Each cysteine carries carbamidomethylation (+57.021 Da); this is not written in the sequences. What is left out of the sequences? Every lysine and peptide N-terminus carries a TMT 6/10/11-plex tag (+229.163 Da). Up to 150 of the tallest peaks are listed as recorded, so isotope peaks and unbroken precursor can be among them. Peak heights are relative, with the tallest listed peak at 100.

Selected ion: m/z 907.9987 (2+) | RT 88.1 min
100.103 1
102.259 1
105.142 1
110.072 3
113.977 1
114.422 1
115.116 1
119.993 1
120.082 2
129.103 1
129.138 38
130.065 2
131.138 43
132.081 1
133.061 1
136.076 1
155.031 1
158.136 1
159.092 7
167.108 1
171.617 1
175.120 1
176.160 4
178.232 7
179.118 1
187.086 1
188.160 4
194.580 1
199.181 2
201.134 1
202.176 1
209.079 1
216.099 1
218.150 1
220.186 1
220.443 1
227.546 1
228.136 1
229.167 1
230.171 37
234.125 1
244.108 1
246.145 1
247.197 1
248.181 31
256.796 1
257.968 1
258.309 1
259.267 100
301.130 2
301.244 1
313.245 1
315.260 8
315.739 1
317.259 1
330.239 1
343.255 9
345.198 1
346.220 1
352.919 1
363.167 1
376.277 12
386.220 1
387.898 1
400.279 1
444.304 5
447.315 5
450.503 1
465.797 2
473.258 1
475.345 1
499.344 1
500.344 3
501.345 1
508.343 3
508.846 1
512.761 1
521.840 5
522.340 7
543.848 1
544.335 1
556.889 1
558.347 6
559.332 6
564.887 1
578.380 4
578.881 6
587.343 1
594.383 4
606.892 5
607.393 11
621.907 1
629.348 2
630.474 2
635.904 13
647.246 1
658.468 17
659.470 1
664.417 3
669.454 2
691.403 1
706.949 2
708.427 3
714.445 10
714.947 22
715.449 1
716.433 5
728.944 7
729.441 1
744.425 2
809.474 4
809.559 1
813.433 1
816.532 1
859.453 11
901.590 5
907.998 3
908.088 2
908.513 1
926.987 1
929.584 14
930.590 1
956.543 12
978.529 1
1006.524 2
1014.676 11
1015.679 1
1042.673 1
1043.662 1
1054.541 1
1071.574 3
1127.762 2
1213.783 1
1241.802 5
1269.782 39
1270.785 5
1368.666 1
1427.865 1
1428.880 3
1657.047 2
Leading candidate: ITNWN[Deamidated]FTNFAK (0.99)
Modifications: deamidation on N5
Elemental formula: C80[13C]8H129N17[15N]2O22
Mass error: +3.3 ppm
Explained intensity: 34%
Source protein: Iron-sulfur cluster assembly protein SufD (sufD, O32165)
Protein positions: 51-61
Species: Bacillus subtilis
Marked peaks: [(120.082, "imm(F)"), (129.138, "reporter"), (131.138, "reporter"), (159.092, "imm(W)"), (230.171, "tag ion"), (315.260, "a1"), (343.255, "b1"), (376.277, "y1"), (444.304, "b2"), (447.315, "y2"), (558.347, "b3"), (594.383, "y3"), (691.403, "y4-17"), (708.427, "y4"), (716.433, "a4"), (744.425, "b4"), (809.474, "y5"), (859.453, "b5"), (907.998, "parent^2+"), (956.543, "y6"), (978.529, "a6"), (1006.524, "b6"), (1054.541, "y7-17"), (1071.574, "y7")]

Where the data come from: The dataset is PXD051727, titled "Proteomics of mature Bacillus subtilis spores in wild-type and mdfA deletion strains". The analysed material came from Bacillus subtilis PY79. The sample: strain: PY79; material: mature spores; extract: high pH reversed-phase peptide fraction; fraction: 8. Cleavage enzyme: trypsin. The instrument in this experiment was Orbitrap Fusion.